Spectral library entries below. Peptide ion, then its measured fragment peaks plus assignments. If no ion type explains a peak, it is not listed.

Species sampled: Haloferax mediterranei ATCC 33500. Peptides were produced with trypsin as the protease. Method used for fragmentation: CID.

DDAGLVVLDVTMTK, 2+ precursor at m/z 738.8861
72.080 = 76 imm(V)
86.095 = 37 imm(L/I)
88.038 = 9 a1
129.101 = 18 y1-H2O
147.113 = 16 y1
231.062 = 41 b2
248.161 = 16 y2
302.098 = 16 b3
341.109 = 20 b4-H2O
359.118 = 83 b4
379.201 = 17 y3
444.208 = 43 a5
454.191 = 19 b5-H2O
472.201 = 90 b5
571.269 = 43 b6
579.316 = 11 y5
670.346 = 17 b7
694.342 = 44 y6
807.427 = 52 y7
906.500 = 100 y8
1005.568 = 50 y9
1118.640 = 12 y10
1175.678 = 12 y11
Probability correct: 99%

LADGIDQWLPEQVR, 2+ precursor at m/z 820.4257
70.064 = 8 imm(P)
72.080 = 20 imm(V)
86.097 = 11 imm(L/I)
157.133 = 7 a2
185.128 = 14 b2
244.091 = 24 int DQ
470.259 = 18 b5
519.771 = 13 y8-NH3++
528.280 = 8 y8++
531.282 = 8 y4
585.793 = 13 y9++
628.340 = 100 y5
713.338 = 11 b7
741.420 = 36 y6
899.412 = 8 b8
927.502 = 13 y7
1012.506 = 26 b9
1055.544 = 13 y8
1170.575 = 19 y9
1340.685 = 16 y11
Probability correct: 99%

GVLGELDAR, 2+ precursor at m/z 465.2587
72.080 = 12 imm(V)
86.096 = 100 imm(L/I)
129.102 = 37 a2
157.096 = 33 b2
171.113 = 21 int LG
175.118 = 8 y1
270.183 = 12 b3
361.182 = 9 y3
387.207 = 25 y7++
428.241 = 9 y8-NH3++
438.232 = 14 b5-H2O
456.246 = 12 b5
474.269 = 28 y4
603.312 = 15 y5
660.333 = 42 y6
773.416 = 29 y7
Probability correct: 99%

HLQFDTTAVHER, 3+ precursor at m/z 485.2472
72.080 = 76 imm(V)
74.059 = 100 imm(T)
86.095 = 32 imm(L/I)
88.038 = 19 imm(D)
102.053 = 30 imm(E)
110.070 = 73 imm(H)
120.081 = 42 imm(F)
223.153 = 64 a2
270.647 = 23 y4++
304.163 = 40 y2
379.202 = 45 b3
389.215 = 23 int LQF
407.214 = 35 y7++
441.216 = 29 y3
479.235 = 32 p-H2O+++
479.577 = 41 p-NH3+++
498.257 = 23 b9-H2O++
540.286 = 26 y4
611.324 = 23 y5
641.297 = 41 b5
712.372 = 33 y6
742.346 = 22 b6
896.427 = 25 b8-H2O
Probability correct: 99%